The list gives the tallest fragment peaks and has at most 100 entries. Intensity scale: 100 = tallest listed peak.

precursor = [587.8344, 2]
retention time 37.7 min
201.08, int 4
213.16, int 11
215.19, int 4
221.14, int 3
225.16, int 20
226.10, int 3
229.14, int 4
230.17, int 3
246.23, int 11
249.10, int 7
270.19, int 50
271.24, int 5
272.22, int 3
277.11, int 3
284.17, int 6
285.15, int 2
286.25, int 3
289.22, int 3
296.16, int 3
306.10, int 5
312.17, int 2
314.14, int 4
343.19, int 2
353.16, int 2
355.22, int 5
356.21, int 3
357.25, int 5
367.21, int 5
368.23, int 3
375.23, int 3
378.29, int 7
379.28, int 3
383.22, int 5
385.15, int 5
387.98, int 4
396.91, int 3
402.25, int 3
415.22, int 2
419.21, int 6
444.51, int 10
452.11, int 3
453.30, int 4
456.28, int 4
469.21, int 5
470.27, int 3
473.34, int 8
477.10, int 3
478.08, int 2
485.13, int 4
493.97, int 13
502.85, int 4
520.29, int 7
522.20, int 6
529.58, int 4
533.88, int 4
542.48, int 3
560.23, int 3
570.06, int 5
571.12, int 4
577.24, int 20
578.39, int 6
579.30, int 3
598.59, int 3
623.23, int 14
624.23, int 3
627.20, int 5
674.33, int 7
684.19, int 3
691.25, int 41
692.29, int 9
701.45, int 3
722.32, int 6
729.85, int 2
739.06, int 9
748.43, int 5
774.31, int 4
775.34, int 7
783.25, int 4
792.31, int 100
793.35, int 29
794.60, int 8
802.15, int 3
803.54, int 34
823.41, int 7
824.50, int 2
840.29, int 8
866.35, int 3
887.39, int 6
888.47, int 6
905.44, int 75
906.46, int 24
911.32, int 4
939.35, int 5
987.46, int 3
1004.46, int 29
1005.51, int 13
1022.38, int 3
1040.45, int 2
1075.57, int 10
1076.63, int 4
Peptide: VAVLTNGTLMR
Probability: 99%
Mods: none
Calculated monoisotopic mass: 1173.6540 Da
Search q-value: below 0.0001
Neutral mass: 1173.654 Da
Stretches of unproven order: M10-R11
Peak annotations:
792.31: y7+
905.44: y8+
270.19: b3+
691.25: y6+
1004.46: y9+
793.35: y7+ isotope
906.46: y8+ isotope
577.24: y5+
1005.51: y9+ isotope
1075.57: y10+
692.29: y6+ isotope
775.34: y7-NH3+
520.29: y4+
887.39: y8-H2O+
419.21: y3+
578.39: y5+ isotope
306.10: y2+
355.22: a4+
383.22: b4+
774.31: y7-H2O+
1076.63: y10+ isotope
560.23: y5-NH3+
987.46: y9-NH3+

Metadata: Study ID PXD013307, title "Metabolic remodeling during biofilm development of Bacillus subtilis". Taxon: Bacillus subtilis subsp. subtilis NCIB 3610 = ATCC 6051 = DSM 10. Conditions of this sample: strain: NCIB 3610; material: pellicle biofilm cells; time: 32 h. Protease used: trypsin. These are HCD spectra. The fragment scans are low resolution (about ±0.5 m/z).